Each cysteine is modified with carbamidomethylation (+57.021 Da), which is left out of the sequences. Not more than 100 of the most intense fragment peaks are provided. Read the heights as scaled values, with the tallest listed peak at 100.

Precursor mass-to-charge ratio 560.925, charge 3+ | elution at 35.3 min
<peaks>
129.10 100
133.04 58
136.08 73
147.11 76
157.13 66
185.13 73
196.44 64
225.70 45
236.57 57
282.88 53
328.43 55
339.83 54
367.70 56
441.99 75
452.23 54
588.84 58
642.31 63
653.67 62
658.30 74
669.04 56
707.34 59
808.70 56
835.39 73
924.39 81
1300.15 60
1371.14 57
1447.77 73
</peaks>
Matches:
* GKDVEEVGCCLETGK - probable, 90%
Monoisotopic mass: 1679.7495 Da; Bond coverage: 4 of 14; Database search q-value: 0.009; From protein: GDP-mannose 4,6 dehydratase (GMDS, A0A671VY07); Neutral mass: 1679.753 Da; Order not shown by the fragments: G1-E6, G8-C9, C10-G14
Matched peaks: 129.10 y1-H2O, 133.04 imm. C(cam), 147.11 y1, 658.30 b6, 707.34 y6, 924.39 y8

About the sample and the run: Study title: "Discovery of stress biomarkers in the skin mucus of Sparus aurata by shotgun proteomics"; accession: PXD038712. Biological source: Sparus aurata. Sample conditions: material: skin mucus; treatment: hypoxia. The proteins underwent trypsin digestion. The data come from Q Exactive.